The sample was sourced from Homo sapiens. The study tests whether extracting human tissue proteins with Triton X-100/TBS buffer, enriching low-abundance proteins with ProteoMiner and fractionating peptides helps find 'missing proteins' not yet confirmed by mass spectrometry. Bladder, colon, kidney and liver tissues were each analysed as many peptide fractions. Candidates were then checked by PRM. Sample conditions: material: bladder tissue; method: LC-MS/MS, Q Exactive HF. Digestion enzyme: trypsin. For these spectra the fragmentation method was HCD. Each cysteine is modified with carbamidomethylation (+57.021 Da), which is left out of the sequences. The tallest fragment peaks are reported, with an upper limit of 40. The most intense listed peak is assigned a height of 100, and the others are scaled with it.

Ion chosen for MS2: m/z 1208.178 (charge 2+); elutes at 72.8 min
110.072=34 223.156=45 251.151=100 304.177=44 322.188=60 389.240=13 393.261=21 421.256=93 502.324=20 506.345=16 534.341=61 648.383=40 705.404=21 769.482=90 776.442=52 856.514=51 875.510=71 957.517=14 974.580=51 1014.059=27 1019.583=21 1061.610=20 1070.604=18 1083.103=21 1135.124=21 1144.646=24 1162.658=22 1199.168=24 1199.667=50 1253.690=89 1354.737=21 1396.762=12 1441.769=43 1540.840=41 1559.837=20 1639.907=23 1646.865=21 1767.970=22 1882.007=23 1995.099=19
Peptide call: HLAVLNGAVVSTPHYSPGLLIEK
ID confidence: 99%
Elemental formula: C111H179N29O31 | Monoisotopic mass: 2414.3322 Da | Explained intensity: 100% | Cleavages seen: 18 of 22 | Protein: Mucin-2 (MUC2, Q02817) | Protein positions: 108-130 | Measured neutral mass: 2414.341 Da | Residues whose order the peaks leave open: H1-L2, P13-H14, P17-L19
Fragment annotation:
imm H: 110.072
a2: 223.156
b2: 251.151
b3-H2O: 304.177
b3: 322.188
y3: 389.240
a4: 393.261
b4: 421.256
y4: 502.324
a5: 506.345
b5: 534.341
b6: 648.383
b7: 705.404
y7: 769.482
b8: 776.442
y8: 856.514
b9: 875.510
b19(2+): 957.517
b10: 974.580
b20(2+): 1014.059
y9: 1019.583
b11: 1061.610
b21(2+): 1070.604
y21(2+): 1083.103
b22(2+): 1135.124
b12-H2O: 1144.646
b12: 1162.658
prec-H2O(2+): 1199.168
prec-NH3(2+): 1199.667
y11: 1253.690
y12: 1354.737
b14: 1396.762
y13: 1441.769
y14: 1540.840
b15: 1559.837
y15: 1639.907
b16: 1646.865
y17: 1767.970
y18: 1882.007
y19: 1995.099